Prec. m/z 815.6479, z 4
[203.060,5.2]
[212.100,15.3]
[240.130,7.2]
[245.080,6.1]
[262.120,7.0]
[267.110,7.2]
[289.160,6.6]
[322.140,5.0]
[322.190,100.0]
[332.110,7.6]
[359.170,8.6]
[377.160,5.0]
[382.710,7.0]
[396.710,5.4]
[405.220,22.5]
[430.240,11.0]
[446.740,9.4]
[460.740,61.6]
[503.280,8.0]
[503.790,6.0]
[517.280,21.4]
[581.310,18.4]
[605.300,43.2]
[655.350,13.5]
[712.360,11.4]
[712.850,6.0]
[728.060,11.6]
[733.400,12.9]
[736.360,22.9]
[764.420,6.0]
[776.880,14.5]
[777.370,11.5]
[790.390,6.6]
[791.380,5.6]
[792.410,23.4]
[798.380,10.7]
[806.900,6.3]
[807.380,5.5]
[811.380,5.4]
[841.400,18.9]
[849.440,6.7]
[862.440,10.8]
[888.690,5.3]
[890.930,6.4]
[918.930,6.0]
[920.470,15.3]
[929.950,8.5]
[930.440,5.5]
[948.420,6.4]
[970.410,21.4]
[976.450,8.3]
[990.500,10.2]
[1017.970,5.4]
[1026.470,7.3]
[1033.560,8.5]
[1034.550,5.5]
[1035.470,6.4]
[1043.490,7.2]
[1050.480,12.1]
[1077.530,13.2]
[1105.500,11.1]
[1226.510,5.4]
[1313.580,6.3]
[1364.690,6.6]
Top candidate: VSSRPQHQIQFDEEVDSSLSQEKPADFR
Confidence in the match: 0.99
Also possible: nothing close
Molecular formula: C139H215N41O50 | Bonds covered: 19 of 27 | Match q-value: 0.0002 | From protein: Small ribosomal subunit protein mS31 (Mrps31, B0BN56) | Protein's organism: Rattus norvegicus | Order not shown by the fragments: V1-R4, P5-Q6, P24-D26, F27-R28
Matched peaks: y2 (322.190), b7++ (396.710), b4 (430.240), b8++ (460.740), b9++ (517.280), b10++ (581.310), y5 (605.300), b6 (655.350), b12++ (712.360), y6 (733.400), a7 (764.420), b13++ (776.880), b7 (792.410), p-NH3++++ (811.380), b14++ (841.400), y7 (862.440), b15++ (890.930), y16++ (918.930), b8 (920.470), y17++ (976.450), y8 (990.500), b18-H2O++ (1026.470), b9 (1033.560), b18++ (1035.470), y9 (1077.530), y19-NH3++ (1105.500), y12 (1364.690)

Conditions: The sample material stems from Rattus norvegicus. The enzyme used for digestion was trypsin. Instrument: Q Exactive HF-X.